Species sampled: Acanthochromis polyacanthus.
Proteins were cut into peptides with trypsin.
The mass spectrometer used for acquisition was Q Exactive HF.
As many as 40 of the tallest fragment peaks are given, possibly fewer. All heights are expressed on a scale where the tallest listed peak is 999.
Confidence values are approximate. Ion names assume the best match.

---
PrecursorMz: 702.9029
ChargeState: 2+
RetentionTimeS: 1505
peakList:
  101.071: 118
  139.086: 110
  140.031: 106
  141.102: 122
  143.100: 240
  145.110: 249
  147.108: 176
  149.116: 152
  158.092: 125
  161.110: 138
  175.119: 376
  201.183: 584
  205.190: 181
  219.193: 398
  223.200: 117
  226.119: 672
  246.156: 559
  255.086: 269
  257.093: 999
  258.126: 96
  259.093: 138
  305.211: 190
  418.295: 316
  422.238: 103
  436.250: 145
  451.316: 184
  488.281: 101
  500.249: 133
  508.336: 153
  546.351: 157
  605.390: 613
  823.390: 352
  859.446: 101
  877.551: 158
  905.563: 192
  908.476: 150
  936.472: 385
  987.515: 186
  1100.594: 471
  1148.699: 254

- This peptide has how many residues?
  9 residues in total.

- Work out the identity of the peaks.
  - y1 +R, 175.12
- y2 +A, 246.16
- y4 +LE, 488.28
- y7 +IEE, 859.45
- y8 +Q, 987.52
- b1 +[+304.2054]-L, 418.30
- b2 +Q, 546.35
- y1-NH3, 158.09
- imm Q, 101.07
- tag ion, 305.21

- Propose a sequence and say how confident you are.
  [+304.2054]-LQIEELEAR, 99%

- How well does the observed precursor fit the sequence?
  Theoretical m/z = 702.9036, thus error = -1.0 ppm.